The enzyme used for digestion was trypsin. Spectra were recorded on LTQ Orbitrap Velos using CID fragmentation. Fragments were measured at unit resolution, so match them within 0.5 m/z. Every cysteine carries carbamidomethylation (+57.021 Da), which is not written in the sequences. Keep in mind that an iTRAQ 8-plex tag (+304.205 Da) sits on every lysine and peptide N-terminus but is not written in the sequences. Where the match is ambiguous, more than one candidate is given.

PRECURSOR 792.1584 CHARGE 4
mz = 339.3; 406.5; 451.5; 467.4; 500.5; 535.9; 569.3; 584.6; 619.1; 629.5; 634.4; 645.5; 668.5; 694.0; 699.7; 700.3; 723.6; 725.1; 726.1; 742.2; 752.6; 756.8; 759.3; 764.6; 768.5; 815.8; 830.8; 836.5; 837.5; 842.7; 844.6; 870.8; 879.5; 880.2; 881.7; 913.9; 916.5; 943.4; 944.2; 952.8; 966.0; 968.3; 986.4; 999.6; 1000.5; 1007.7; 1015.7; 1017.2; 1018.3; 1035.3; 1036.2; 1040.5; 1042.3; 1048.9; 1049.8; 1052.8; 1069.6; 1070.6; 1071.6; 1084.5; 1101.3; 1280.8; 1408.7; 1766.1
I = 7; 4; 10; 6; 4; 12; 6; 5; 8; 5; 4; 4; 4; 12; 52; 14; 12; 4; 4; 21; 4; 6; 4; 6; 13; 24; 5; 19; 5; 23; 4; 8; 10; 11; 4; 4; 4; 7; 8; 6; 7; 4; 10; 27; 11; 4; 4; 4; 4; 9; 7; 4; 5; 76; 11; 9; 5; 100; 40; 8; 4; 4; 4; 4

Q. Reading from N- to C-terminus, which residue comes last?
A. Lysine, K.

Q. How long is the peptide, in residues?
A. 21 residues.

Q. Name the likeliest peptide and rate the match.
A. TLDSDYAPLQQFFVVM[Oxidation]EHCLK
Match confidence: 99%

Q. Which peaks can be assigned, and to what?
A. 406.5 -> b_1 | 451.5 -> y_1 | 535.9 -> b_7^2 | 619.1 -> y_7^2 | 634.4 -> b_3 | 668.5 -> y_8^2 | 699.7 -> y_14^3 | 742.2 -> y_9^2 | 815.8 -> y_10^2 or y_17^3 | 836.5 -> b_5 | 837.5 -> b_5 isotope | 842.7 -> b_12^2 | 844.6 -> y_4-17 | 870.8 -> y_11-18^2 | 879.5 -> y_11^2 | 943.4 -> y_12^2 | 999.6 -> b_6 | 1000.5 -> b_6 isotope | 1048.9 -> y_14^2 | 1070.6 -> b_7 | 1071.6 -> b_7 isotope | 1084.5 -> y_15^2 | 1280.8 -> b_9 | 1408.7 -> b_10

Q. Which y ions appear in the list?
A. y1, y7, y8, y9, y11, y12, y14 and y15.